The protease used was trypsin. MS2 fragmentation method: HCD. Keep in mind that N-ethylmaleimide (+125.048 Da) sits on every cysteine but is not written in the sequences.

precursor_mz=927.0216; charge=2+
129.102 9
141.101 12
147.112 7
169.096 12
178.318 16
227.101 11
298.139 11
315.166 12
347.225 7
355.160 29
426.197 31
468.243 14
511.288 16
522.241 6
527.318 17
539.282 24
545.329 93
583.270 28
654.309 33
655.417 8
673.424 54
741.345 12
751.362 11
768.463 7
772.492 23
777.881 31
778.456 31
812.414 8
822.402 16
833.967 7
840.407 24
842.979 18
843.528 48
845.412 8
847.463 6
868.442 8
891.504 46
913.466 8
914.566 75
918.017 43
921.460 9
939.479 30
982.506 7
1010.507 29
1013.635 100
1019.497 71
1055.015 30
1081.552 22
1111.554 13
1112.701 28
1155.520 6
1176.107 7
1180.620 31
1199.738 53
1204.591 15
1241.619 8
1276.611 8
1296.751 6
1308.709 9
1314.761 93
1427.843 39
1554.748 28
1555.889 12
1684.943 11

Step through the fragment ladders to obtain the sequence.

The uncharged mass of the precursor at m/z 927.0216 (2+) is 1852.029 Da.

From a start of water plus a proton (19.018), the y ions read from the C-terminal end:
y1 147.112: +128.094 = K
y3 347.225: +200.113 = a gap that could be L/I + S, or T + V
y5 545.329: +198.104 = a gap that could be P + T
y6 673.424: +128.095 = K
y7 772.492: +99.068 = V
y8 843.528: +71.036 = A
y9 914.566: +71.038 = A
y10 1013.635: +99.069 = V
y11 1112.701: +99.066 = V
y12 1199.738: +87.037 = S
y13 1314.761: +115.023 = D
y14 1427.843: +113.082 = L/I
y15 1555.889: +128.046 = Q
y16 1684.943: +129.054 = E
Difference between MH+ and the last y ion: 168.09 = a gap that could be A + P

Here is the b series, read from the N-terminus and starting from a proton (1.007):
b2 169.096: +168.089 = a gap that could be A + P
b3 298.139: +129.043 = E
b4 426.197: +128.058 = Q
b5 539.282: +113.085 = L/I
b6 654.309: +115.027 = D
b7 741.345: +87.036 = S
b8 840.407: +99.062 = V
b9 939.479: +99.072 = V
b10 1010.507: +71.028 = A
b11 1081.552: +71.045 = A
b12 1180.620: +99.068 = V
b13 1308.709: +128.089 = K

Putting the steps together: {168.089}EQLDSVVAAVK{198.104}{200.113}K. This is not a full sequence. Each L may be isoleucine.

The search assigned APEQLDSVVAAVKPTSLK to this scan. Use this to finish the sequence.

AP weighs 168.090, for the gap of 168.089.
PT weighs 198.100, for the gap of 198.104.
SL weighs 200.116, for the gap of 200.113.
Whole peptide: calculated 1852.031 Da, measured 1852.029.

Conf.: confident
Fragment assignments: 129.102 [y1-H2O], 141.101 [a2], 147.112 [y1], 169.096 [b2], 227.101 [internal PE], 298.139 [b3], 347.225 [y3], 355.160 [internal PEQ], 426.197 [b4], 468.243 [internal PEQL], 511.288 [a5], 527.318 [y5-H2O], 539.282 [b5], 545.329 [y5], 583.270 [internal PEQLD], 654.309 [b6], 655.417 [y6-H2O], 673.424 [y6], 741.345 [b7], 772.492 [y7], 778.456 [y15 2+], 812.414 [a8], 822.402 [b8-H2O], 833.967 [y16-H2O 2+], 840.407 [b8], 842.979 [y16 2+], 843.528 [y8], 891.504 [y17 2+], 914.566 [y9], 918.017 [precursor-H2O 2+], 921.460 [b9-H2O], 939.479 [b9], 1010.507 [b10], 1013.635 [y10], 1081.552 [b11], 1112.701 [y11], 1180.620 [b12], 1199.738 [y12], 1296.751 [y13-H2O], 1308.709 [b13], 1314.761 [y13], 1427.843 [y14], 1555.889 [y15], 1684.943 [y16]